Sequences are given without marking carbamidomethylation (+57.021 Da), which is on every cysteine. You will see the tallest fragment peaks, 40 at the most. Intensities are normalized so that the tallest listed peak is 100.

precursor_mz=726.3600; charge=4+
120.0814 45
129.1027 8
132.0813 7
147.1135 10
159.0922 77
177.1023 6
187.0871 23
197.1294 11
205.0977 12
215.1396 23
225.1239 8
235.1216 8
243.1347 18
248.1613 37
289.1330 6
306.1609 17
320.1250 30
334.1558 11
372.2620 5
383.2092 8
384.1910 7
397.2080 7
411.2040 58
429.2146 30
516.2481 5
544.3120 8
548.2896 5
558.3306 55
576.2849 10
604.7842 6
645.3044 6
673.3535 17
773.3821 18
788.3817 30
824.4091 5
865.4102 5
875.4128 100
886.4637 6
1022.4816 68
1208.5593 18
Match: (+43.01)-PELPYMRPPLSKELWFSDDPNVTK [0.90]
Modifications: carbamylation on the N-terminus | Chemical formula: C133H200N32O39S | Monoisotopic mass: 2901.4371 Da | Precursor error: -9.0 ppm | Bond coverage: 8 of 23 | Organism: Homo sapiens | Observed mass: 2901.411 Da
Ions assigned:
immonium F: 120.0814
y1-H2O: 129.1027
y1: 147.1135
immonium W: 159.0922
int EL-CO: 215.1396
int EL-H2O: 225.1239
int EL: 243.1347
y2: 248.1613
int WF-CO: 306.1609
int WF: 334.1558
int ELW-H2O: 411.2040
int ELW: 429.2146
y5: 558.3306
int ELWF: 576.2849
y10^2+: 604.7842
y6: 673.3535
y7: 788.3817
y14-H2O^2+: 824.4091
y8: 875.4128
y9: 1022.4816
y10: 1208.5593

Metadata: Sampled organism(s): Homo sapiens. For these spectra the fragmentation method was HCD.